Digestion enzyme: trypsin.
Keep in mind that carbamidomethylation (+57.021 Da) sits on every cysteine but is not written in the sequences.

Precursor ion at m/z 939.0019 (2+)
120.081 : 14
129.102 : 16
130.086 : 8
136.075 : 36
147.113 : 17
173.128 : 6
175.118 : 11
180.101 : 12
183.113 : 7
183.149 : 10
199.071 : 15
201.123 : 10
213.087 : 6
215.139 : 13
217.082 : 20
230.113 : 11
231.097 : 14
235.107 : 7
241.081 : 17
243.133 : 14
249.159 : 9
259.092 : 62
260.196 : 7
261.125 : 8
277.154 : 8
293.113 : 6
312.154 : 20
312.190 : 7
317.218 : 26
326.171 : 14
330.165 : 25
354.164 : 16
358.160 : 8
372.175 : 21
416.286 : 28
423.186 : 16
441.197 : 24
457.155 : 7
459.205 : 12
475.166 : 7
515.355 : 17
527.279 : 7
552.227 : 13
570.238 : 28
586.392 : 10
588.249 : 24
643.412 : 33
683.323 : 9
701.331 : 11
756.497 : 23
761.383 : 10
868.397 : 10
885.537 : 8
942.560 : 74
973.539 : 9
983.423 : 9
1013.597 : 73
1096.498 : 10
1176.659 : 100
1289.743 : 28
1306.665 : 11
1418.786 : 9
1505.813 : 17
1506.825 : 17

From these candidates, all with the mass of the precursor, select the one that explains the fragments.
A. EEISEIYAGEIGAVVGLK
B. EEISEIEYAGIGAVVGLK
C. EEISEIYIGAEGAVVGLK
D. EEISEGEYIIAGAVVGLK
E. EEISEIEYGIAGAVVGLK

Answer A: EEISEIYAGEIGAVVGLK. In terms of matched b and y ions, the counts are 20 for A, 17 for B, 17 for C, 14 for D and 16 for E.

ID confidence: confident, 99%
Matched peaks: 129.102 (y1-H2O), 130.086 (y1-NH3), 136.075 (immonium Y), 147.113 (y1), 173.128 (IS-CO internal), 183.113 (IS-H2O internal), 199.071 (SE-H2O internal), 201.123 (IS internal), 215.139 (EI-CO internal), 217.082 (SE internal), 231.097 (a2), 235.107 (YA internal), 241.081 (b2-H2O), 243.133 (EI internal), 249.159 (IY-CO internal), 259.092 (b2), 260.196 (y2), 277.154 (IY internal), 312.154 (EIS-H2O internal), 317.218 (y3), 330.165 (EIS internal), 354.164 (b3-H2O), 372.175 (b3), 416.286 (y4), 441.197 (b4-H2O), 459.205 (b4), 515.355 (y5), 570.238 (b5-H2O), 586.392 (y6), 588.249 (b5), 643.412 (y7), 683.323 (b6-H2O), 701.331 (b6), 756.497 (y8), 885.537 (y9), 942.560 (y10), 1013.597 (y11), 1176.659 (y12), 1289.743 (y13), 1418.786 (y14), 1505.813 (y15), 1506.825 (y15 13C)